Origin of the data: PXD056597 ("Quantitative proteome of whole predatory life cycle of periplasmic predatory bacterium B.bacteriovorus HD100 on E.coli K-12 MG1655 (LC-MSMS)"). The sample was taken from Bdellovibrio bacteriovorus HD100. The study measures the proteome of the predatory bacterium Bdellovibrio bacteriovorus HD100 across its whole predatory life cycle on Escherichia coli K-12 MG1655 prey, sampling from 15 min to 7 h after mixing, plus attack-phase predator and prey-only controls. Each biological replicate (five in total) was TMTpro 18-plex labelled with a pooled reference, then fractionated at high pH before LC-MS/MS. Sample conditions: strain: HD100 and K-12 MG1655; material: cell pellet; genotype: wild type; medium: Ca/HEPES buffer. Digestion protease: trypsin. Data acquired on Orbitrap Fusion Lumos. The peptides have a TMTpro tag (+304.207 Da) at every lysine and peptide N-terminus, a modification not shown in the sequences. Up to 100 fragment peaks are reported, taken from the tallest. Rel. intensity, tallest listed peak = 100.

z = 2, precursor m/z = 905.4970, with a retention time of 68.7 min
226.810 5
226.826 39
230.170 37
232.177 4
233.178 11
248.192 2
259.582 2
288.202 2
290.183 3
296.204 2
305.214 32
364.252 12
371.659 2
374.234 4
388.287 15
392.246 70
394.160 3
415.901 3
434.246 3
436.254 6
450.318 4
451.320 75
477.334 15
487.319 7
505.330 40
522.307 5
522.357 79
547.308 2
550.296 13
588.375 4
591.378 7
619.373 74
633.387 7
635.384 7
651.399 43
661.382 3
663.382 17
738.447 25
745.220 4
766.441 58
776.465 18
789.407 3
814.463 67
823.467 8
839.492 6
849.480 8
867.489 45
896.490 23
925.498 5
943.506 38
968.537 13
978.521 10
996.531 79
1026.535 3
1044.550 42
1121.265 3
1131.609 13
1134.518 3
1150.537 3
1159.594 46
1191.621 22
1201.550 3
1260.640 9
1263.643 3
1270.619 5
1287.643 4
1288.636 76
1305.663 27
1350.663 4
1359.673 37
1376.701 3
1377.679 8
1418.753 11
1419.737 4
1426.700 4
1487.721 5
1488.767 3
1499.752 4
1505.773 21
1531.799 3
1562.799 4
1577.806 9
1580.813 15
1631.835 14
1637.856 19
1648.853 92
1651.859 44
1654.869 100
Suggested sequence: SLNFTEYEAK
How sure: very strong
Competing matches: none found
Modified residues: only the fixed ones; Formula: C70[13C]14H130N14[15N]4O25; Share of listed intensity explained: 65%; Species: Bdellovibrio bacteriovorus; Precursor neutral mass: 1808.979 Da; Residues the ladder does not order: none
Fragment ions:
| m/z | ion |
|---|---|
| 451.320 | y1+ |
| 522.357 | y2+ |
| 651.399 | y3+ |
| 814.463 | y4+ |
| 943.506 | y5+ |
| 1044.550 | y6+ |
| 1191.621 | y7+ |
| 1305.663 | y8+ |
| 1418.753 | y9+ |
| 392.246 | b1+ |
| 505.330 | b2+ |
| 619.373 | b3+ |
| 766.441 | b4+ |
| 867.489 | b5+ |
| 996.531 | b6+ |
| 1159.594 | b7+ |
| 1288.636 | b8+ |
| 1359.673 | b9+ |
| 633.387 | y3-H2O+ |
| 925.498 | y5-H2O+ |
| 1026.535 | y6-H2O+ |
| 1287.643 | y8-H2O+ |
| 487.319 | b2-H2O+ |
| 849.480 | b5-H2O+ |
| 978.521 | b6-H2O+ |
| 1270.619 | b8-H2O+ |
| 364.252 | a1+ |
| 477.334 | a2+ |
| 591.378 | a3+ |
| 738.447 | a4+ |
| 839.492 | a5+ |
| 968.537 | a6+ |
| 1260.640 | a8+ |
| 896.490 | parent-H2O++ |
| 394.160 | internal TEY |
| 305.214 | tag ion |